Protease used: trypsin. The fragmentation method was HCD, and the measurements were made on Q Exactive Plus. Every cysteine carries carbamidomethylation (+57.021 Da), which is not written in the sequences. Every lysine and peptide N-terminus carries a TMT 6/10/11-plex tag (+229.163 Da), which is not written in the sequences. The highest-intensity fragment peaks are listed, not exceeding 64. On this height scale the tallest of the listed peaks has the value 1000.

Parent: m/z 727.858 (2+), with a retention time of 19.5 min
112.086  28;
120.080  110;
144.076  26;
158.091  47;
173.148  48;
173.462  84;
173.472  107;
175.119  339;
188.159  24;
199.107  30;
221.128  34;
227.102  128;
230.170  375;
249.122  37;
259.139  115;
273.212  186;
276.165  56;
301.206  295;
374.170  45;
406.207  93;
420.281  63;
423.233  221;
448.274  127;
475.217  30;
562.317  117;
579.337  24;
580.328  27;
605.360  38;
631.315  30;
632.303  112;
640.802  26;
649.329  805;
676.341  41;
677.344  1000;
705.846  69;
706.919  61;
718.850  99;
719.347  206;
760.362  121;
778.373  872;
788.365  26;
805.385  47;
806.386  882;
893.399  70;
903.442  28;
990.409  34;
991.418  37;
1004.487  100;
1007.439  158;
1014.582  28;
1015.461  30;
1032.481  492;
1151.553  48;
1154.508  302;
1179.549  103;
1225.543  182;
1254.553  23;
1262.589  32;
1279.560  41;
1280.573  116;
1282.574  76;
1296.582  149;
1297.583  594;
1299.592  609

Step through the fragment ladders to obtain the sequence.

The precursor sits at m/z 727.858 with charge 2+, so the neutral mass is 1453.701 Da.

With water plus a proton (19.018) as the starting point, the y ladder from the C-terminus reads:
y1 175.119: +156.101 = R
y2 276.165: +101.046 = T
y3 423.233: +147.068 = F
y5 649.329: +226.096 = a mass that would fit E + P
y6 778.373: +129.044 = E
y7 893.399: +115.026 = D
y8 1007.439: +114.040 = N
y9 1154.508: +147.069 = F
Delta mass, final y ion to intact peptide (MH+): 300.20 = A with the terminal +229.16

Starting from a proton (1.007), the b series reads from the N-terminus:
b1 301.206: +300.199 = A with the terminal +229.16
b2 448.274: +147.068 = F
b3 562.317: +114.043 = N
b4 677.344: +115.027 = D
b5 806.386: +129.042 = E
b6 903.442: +97.056 = P
b7 1032.481: +129.039 = E
b8 1179.549: +147.068 = F
(MH+ - H2O) less the final b ion: 257.15 = a mass that would fit R + T

With a calculated mass of 1453.704 Da, AFNDEPEFTR is the matched peptide.

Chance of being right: 99%
Fragment annotation:
  175.119 y1
  276.165 y2
  423.233 y3
  649.329 y5
  778.373 y6
  893.399 y7
  1007.439 y8
  1154.508 y9
  301.206 b1
  448.274 b2
  562.317 b3
  677.344 b4
  806.386 b5
  903.442 b6
  1032.481 b7
  1179.549 b8
  158.091 y1-NH3
  259.139 y2-NH3
  406.207 y3-NH3
  631.315 y5-H2O
  632.303 y5-NH3
  760.362 y6-H2O
  990.409 y8-NH3
  1015.461 b7-NH3
  1262.589 b9-H2O
  273.212 a1
  420.281 a2
  1004.487 a7
  1151.553 a8
  718.850 parent-H2O 2+
  719.347 parent-NH3 2+
  199.107 EP-CO internal
  221.128 FT-CO internal
  227.102 EP internal
  249.122 FT internal
  374.170 PEF internal
  475.217 PEFT internal
  112.086 imm. R-NH3
  120.080 imm. F
  230.170 whole tag
  991.418 y8-NH3 isotope